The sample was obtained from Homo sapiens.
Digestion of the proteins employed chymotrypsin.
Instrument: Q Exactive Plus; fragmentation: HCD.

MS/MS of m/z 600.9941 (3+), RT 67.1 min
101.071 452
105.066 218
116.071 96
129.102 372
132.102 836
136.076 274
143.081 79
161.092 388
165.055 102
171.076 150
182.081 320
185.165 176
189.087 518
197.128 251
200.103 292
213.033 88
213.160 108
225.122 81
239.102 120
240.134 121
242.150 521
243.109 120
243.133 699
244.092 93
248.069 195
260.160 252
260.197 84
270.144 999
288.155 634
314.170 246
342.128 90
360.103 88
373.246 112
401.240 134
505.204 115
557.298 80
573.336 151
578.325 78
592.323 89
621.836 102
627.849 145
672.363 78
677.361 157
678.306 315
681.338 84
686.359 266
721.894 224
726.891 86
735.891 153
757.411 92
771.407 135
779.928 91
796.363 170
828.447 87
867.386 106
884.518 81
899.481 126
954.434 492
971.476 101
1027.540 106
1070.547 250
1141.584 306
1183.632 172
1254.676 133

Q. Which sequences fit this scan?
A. TSVINQKLKDDEVAQL
Confidence in the match: near certain

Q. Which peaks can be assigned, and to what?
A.
101.071,imm Q
132.102,y1
161.092,a2
171.076,b2-H2O
185.165,internal VI-CO
189.087,b2
200.103,internal AQ
213.160,internal VI
242.150,y2-H2O
243.109,internal NQ
243.133,y2-NH3
260.160,y2
270.144,b3-H2O
288.155,b3
314.170,y3-NH3
360.103,internal DDE
373.246,a4
401.240,b4
621.836,b11 2+
677.361,b12-H2O 2+
686.359,b12 2+
726.891,b13-H2O 2+
735.891,b13 2+
757.411,y13 2+
771.407,b14 2+
884.518,b8